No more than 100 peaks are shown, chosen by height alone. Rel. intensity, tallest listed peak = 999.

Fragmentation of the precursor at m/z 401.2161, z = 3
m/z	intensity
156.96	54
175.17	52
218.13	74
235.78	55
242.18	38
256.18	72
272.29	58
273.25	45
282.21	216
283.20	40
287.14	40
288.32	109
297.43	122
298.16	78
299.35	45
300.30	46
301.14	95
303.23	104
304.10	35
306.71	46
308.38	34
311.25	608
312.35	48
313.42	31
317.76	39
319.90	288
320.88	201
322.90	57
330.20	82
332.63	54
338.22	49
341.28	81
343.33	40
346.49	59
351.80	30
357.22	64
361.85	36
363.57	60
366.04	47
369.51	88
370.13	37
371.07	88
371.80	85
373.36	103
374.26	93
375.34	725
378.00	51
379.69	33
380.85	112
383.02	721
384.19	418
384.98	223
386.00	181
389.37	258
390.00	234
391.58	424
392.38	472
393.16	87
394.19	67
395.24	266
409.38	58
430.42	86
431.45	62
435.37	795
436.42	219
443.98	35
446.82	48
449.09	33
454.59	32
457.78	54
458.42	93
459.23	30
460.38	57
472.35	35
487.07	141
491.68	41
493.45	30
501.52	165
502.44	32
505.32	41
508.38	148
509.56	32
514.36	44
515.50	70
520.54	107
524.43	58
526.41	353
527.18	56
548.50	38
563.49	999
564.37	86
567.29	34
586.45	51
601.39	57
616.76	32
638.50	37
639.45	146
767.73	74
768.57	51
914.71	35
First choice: HETGTLQFIR (0.98)
Monoisotopic mass: 1200.6251 Da
Matched intensity: 35%
Bond coverage: 6 of 9
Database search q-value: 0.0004
Explained peaks:
y1: 175.17
y2: 288.32
b6-18^2: 311.25
b7-18^2: 375.34
y6^2: 389.37
y3: 435.37
y3 13C: 436.42
b9^2: 514.36
b5: 526.41
y4: 563.49
y4 13C: 564.37
b6: 639.45

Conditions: Species sampled: Selaginella moellendorffii. Sample conditions: run type: fraction series; material: green tissue; extract: native protein extract, size exclusion chromatography; fraction: SEC fraction 33. The peptides come from proteins digested with trypsin. Instrument | Orbitrap Fusion Lumos. Fragment tolerance: 0.5 m/z.